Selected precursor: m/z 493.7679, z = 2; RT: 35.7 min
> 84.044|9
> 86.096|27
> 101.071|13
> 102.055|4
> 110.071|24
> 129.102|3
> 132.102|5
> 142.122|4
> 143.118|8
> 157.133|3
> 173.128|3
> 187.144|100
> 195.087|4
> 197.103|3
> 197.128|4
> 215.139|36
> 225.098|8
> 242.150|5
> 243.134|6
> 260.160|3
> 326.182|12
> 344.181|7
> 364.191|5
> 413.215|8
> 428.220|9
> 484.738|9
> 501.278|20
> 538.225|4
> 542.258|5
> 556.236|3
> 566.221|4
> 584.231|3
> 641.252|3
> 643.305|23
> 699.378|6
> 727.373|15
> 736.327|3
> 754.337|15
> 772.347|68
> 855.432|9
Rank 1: RLSSGPEQI
Assignment confidence: 90%
Precursor error: +2.0 ppm; Neutral mass: 985.521 Da; Residues whose order the peaks leave open: R1-G5, P6-E7
Ion assignments: 84.044 is imm(E-H2O), 86.096 is imm(L/I), 101.071 is imm(Q), 102.055 is imm(E), 132.102 is y1, 242.150 is y2-H2O, 243.134 is y2-NH3, 260.160 is y2, 364.191 is b7²⁺, 428.220 is b8²⁺, 501.278 is b5, 699.378 is a7, 727.373 is b7, 855.432 is b8
Probable second peptide in the scan: TLETESHGL, 2+, precursor 493.74. Ions: 215.139 is b2, 326.182 is y3, 344.181 is b3, 413.215 is y4, 542.258 is y5, 643.305 is y6, 772.347 is y7

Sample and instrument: Sample organism: Homo sapiens. Recorded for this sample: run type: fraction series; strain: SK-N-MC expressing HLA-A*02:01; material: cells; health: Ewing sarcoma; treatment: interferon gamma; dose: 100 IU/mL; time: 24 h; extract: HLA class I peptides (bb7.2 immunoprecipitation); fraction: 3. Digestion: none; peptides measured without protease treatment. Instrument = Orbitrap Fusion; fragmentation = HCD.